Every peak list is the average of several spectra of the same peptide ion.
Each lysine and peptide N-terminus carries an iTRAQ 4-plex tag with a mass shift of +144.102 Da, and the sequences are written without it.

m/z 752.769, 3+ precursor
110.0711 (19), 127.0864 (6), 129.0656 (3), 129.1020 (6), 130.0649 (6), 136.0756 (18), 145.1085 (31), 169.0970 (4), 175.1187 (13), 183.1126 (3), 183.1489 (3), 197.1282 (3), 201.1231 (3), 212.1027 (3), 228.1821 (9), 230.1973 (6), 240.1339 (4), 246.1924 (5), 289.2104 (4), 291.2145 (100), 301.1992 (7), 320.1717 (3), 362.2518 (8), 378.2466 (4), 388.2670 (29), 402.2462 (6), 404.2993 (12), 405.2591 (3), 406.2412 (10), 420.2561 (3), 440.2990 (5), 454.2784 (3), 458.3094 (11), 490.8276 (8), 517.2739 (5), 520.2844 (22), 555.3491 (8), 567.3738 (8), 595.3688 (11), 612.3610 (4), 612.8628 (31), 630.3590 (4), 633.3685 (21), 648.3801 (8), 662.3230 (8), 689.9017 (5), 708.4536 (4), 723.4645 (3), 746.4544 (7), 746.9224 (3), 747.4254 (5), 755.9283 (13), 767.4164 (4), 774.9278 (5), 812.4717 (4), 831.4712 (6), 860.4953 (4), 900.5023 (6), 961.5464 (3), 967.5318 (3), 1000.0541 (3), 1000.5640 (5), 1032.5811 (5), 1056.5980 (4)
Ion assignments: y1 at 291.2145, y2 at 406.2412, y3 at 520.2844, y4 at 633.3685, y5 at 746.4544, y6 at 860.4953, y7 at 961.5464, y8 at 1032.5811, y11^2+ at 774.9278, y12^2+ at 831.4712, y15^2+ at 1000.0541, b3 at 458.3094, b4 at 595.3688, b5 at 708.4536, b6^2+ at 490.8276, b7^2+ at 555.3491, b8^2+ at 612.8628, b9^2+ at 648.3801, b11^2+ at 755.9283, b12^2+ at 812.4717, b3-H2O at 440.2990, b10-H2O^2+ at 689.9017, b11-H2O^2+ at 746.9224, a1 at 230.1973, a4 at 567.3738, internal-SL-H2O at 183.1126, internal-SL at 201.1231, internal-KE at 402.2462, internal-KED at 517.2739, internal-LKED at 630.3590, imm(H) at 110.0711, whole tag at 145.1085, b11-H2O^2+ M+1 at 747.4254, y15^2+ M+1 at 1000.5640
Plausible peptides:
  ISLHLKEDATNLLNDK: confident, 99%
Chemical formula: C91[13C]9H170N25[15N]3O30 | Share of listed intensity explained: 67%

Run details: Sample source (organism): Plasmodium falciparum. Fragmented by HCD.